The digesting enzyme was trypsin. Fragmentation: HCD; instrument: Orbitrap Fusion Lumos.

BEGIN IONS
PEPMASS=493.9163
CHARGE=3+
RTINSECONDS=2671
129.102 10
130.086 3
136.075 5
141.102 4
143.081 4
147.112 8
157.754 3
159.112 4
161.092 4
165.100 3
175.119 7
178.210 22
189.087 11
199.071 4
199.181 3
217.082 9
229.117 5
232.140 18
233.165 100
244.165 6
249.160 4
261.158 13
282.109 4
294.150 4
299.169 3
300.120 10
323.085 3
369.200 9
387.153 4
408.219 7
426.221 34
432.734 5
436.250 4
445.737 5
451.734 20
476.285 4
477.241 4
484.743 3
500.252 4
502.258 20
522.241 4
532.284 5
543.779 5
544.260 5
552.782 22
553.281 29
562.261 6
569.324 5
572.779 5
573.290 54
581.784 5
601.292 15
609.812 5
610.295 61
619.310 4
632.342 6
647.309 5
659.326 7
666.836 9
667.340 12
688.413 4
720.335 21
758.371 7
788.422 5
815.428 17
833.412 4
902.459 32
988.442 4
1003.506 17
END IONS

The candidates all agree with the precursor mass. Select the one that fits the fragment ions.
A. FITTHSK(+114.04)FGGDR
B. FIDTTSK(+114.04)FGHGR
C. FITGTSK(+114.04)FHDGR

Select B (FIDTTSK(+114.04)FGHGR).

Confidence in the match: secure, 99%
Labelled peaks:
ion	m/z
a2	233.17
y10²⁺	610.30
y5	573.29
y4	426.22
y7	902.46
y9²⁺+i	553.28
y9²⁺	552.78
y8²⁺	502.26
y7²⁺	451.73
y2	232.14
y8	1003.51
y6	815.43
y10-H2O²⁺	601.29
b2	261.16
y11²⁺+i	667.34
TS internal	189.09
y11²⁺	666.84
y3	369.20
DT internal	217.08
y6²⁺	408.22
y1	175.12
y9-H2O²⁺	543.78
b6-H2O	647.31
ID internal	229.12
DT-H2O internal	199.07
TS-CO internal	161.09